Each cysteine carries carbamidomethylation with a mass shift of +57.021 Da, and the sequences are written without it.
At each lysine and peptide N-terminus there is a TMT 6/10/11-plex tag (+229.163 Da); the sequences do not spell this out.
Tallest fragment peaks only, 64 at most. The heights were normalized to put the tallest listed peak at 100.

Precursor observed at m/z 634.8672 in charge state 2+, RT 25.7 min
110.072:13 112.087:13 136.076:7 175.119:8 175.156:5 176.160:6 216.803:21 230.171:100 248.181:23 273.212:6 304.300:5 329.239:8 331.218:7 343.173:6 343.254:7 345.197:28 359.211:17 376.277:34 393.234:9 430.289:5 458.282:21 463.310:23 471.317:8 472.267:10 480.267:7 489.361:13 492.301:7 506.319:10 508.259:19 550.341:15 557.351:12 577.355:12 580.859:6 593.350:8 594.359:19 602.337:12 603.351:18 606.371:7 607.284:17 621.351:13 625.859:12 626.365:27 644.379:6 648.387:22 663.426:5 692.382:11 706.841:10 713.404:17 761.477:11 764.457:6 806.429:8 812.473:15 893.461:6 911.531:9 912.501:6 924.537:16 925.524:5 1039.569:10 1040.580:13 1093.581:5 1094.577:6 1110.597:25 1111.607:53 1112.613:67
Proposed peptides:
1. DYLANSK: 99%
PTMs: only the fixed ones; Monoisotopic mass: 1267.7178 Da; Intensity explained: 38%; Bond coverage: 6 of 6; Source protein: Manganese-dependent ADP-ribose/CDP-alcohol diphosphatase (Adprm, Q5M886); Location: 119-125; Species: Rattus norvegicus; Observed mass: 1267.720 Da; Stretches of unproven order: none
Annotation:
110.072 13 n/a
112.087 13 n/a
136.076 7 immonium Y
175.119 8 n/a
175.156 5 n/a
176.160 6 n/a
216.803 21 n/a
230.171 100 cleaved tag
248.181 23 n/a
273.212 6 n/a
304.300 5 n/a
329.239 8 n/a
331.218 7 n/a
343.173 6 n/a
343.254 7 n/a
345.197 28 b1
359.211 17 n/a
376.277 34 y1
393.234 9 n/a
430.289 5 n/a
458.282 21 n/a
463.310 23 y2
471.317 8 n/a
472.267 10 n/a
480.267 7 a2
489.361 13 n/a
492.301 7 n/a
506.319 10 n/a
508.259 19 b2
550.341 15 n/a
557.351 12 n/a
577.355 12 y3
580.859 6 n/a
593.350 8 a3
594.359 19 n/a
602.337 12 n/a
603.351 18 n/a
606.371 7 n/a
607.284 17 n/a
621.351 13 b3
625.859 12 precursor-H2O^2+
626.365 27 precursor-NH3^2+
644.379 6 n/a
648.387 22 y4
663.426 5 n/a
692.382 11 b4
706.841 10 n/a
713.404 17 n/a
761.477 11 y5
764.457 6 n/a
806.429 8 b5
812.473 15 n/a
893.461 6 b6
911.531 9 n/a
912.501 6 n/a
924.537 16 y6
925.524 5 n/a
1039.569 10 n/a
1040.580 13 n/a
1093.581 5 n/a
1094.577 6 n/a
1110.597 25 n/a
1111.607 53 n/a
1112.613 67 n/a
Probable co-eluting peptide: EVVSYSK, 2+, precursor 635.38. Ions: b2 458.282, b3 557.351, b4 644.379, y4 713.404, y5 812.473

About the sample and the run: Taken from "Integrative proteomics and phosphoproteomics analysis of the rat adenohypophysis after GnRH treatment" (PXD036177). Material from Rattus norvegicus was analysed. Sample conditions: material: adenohypophysis; multiplexed conditions: negative control and GnRH (gonadorelin) treated. Digestion protease: trypsin. Precursors were fragmented using HCD; instrument: Q Exactive HF.